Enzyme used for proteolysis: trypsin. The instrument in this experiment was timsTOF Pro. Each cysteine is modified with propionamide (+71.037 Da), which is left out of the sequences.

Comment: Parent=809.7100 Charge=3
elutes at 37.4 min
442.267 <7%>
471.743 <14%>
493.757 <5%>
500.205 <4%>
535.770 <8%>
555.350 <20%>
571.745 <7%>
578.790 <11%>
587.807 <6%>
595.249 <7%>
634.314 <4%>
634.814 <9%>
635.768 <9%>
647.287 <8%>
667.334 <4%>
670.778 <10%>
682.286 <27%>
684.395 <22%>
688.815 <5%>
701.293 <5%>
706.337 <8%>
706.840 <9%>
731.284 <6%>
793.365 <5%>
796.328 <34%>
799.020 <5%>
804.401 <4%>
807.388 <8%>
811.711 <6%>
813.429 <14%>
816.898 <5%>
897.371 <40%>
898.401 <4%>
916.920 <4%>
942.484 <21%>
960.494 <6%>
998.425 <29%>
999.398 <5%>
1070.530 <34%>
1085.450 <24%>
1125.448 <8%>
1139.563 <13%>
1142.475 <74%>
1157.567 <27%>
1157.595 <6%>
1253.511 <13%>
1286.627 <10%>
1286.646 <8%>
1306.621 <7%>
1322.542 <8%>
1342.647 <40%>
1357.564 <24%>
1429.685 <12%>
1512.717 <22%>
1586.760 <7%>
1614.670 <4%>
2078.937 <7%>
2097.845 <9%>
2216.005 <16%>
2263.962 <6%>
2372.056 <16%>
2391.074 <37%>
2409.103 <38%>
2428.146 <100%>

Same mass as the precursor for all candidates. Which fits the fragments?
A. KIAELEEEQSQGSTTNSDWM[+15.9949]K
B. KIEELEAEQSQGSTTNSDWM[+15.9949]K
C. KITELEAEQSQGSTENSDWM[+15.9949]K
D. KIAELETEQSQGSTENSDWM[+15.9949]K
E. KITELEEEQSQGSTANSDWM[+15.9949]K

Candidate A: KIAELEEEQSQGSTTNSDWM[+15.9949]K. Count the b and y ions that match: 23 for A, 20 for B, 4 for C, 7 for D and 4 for E.

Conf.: confident, 99%
Assignments: 442.267: b4, 471.743: b8²⁺, 535.770: b9²⁺, 555.350: b5, 571.745: y10²⁺, 595.249: y4, 634.314: b11-H2O²⁺, 634.814: b11-NH3²⁺, 635.768: y11²⁺, 670.778: y12-NH3²⁺, 682.286: y5, 684.395: b6, 706.337: b13-H2O²⁺, 706.840: b13-NH3²⁺, 796.328: y6, 807.388: b15-H2O²⁺, 813.429: b7, 897.371: y7, 916.920: b17²⁺, 942.484: b8, 998.425: y8, 1070.530: b9, 1085.450: y9, 1125.448: y10-NH3, 1139.563: b10-H2O, 1142.475: y10, 1157.567: b10, 1253.511: y11-NH3, 1342.647: b12, 1357.564: y12, 1429.685: b13, 1512.717: b14-H2O, 1614.670: y14, 2097.845: y18-NH3, 2263.962: b20-NH3